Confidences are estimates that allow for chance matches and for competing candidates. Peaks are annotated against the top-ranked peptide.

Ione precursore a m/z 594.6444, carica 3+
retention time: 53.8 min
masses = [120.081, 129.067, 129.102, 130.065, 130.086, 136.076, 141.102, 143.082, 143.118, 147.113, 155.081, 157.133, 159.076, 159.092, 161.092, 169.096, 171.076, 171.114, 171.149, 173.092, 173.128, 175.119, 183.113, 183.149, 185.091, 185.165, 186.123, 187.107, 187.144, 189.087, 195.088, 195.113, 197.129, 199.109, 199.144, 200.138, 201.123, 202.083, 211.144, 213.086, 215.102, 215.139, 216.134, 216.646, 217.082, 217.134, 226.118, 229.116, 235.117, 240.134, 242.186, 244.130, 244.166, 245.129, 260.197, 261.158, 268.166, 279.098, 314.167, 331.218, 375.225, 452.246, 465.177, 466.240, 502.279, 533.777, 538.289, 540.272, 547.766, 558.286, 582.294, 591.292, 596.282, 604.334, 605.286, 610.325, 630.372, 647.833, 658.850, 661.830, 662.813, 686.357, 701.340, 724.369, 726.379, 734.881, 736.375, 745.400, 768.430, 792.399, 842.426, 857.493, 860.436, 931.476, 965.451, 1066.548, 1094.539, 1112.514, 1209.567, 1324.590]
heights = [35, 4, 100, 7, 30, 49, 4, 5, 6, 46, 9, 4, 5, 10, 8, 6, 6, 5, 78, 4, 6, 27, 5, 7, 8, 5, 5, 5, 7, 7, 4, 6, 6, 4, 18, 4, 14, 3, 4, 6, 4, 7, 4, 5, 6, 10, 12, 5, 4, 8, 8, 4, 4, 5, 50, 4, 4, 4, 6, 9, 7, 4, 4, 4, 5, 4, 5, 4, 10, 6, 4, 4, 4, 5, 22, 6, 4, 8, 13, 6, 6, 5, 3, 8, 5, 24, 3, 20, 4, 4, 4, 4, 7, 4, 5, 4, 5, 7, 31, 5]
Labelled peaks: 120.081 = Imm-F | 129.102 = y1-H2O | 130.086 = y1-NH3 | 136.076 = Imm-Y | 147.113 = y1 | 159.092 = Imm-W | 171.149 = a2 | 199.144 = b2 | 242.186 = y2-H2O | 260.197 = y2 | 314.167 = b3 | 375.225 = y3 | 465.177 = int DWY | 502.279 = int PFTR | 538.289 = y4 | 540.272 = b5-H2O | 558.286 = b5 | 630.372 = int PFTRK | 686.357 = y10^2+ | 724.369 = y5 | 726.379 = y11-NH3^2+ | 734.881 = y11^2+ | 745.400 = int PFTRKD | 792.399 = y12^2+
Candidates: {"VVDPFTRKDWYDIK": "99%"}
Mods: none | Chemical formula: C84H124N20O23

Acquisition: Enzymatic digestion was performed using trypsin. The spectra come from Q Exactive, and fragmentation was by HCD.